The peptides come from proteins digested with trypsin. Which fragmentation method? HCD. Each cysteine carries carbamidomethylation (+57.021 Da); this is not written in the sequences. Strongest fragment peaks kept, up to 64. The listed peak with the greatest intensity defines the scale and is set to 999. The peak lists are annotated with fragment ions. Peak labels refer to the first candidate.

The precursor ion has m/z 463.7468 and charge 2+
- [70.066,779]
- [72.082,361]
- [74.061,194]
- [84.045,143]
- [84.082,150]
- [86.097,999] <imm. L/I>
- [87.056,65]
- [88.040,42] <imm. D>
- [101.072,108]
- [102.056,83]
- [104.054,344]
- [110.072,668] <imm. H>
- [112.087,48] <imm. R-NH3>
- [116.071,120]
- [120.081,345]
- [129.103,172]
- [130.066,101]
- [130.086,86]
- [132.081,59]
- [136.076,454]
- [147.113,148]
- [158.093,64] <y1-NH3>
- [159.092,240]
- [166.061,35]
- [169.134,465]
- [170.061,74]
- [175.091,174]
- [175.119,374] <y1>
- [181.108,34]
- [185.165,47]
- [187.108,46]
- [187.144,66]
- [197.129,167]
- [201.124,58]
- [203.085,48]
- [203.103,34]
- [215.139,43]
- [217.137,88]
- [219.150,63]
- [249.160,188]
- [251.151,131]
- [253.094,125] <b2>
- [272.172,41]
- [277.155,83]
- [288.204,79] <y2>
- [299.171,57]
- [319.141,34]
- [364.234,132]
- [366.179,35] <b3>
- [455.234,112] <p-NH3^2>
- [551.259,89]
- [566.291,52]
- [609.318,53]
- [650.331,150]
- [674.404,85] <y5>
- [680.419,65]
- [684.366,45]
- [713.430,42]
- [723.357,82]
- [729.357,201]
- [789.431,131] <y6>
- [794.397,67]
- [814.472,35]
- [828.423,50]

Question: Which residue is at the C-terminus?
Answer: It is arginine (R).

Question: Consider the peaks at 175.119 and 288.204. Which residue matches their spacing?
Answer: The spacing of 113.085 matches leucine or isoleucine (L/I), whose residue mass is 113.084.

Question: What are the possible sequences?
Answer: HDLICLR (confidence 85%)

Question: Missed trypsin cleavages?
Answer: Zero missed sites.

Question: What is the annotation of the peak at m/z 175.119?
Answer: m/z 175.119 is assigned as y1, that is, the last residue (R), charge 1+.

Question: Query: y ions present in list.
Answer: y1, y2, y5 and y6.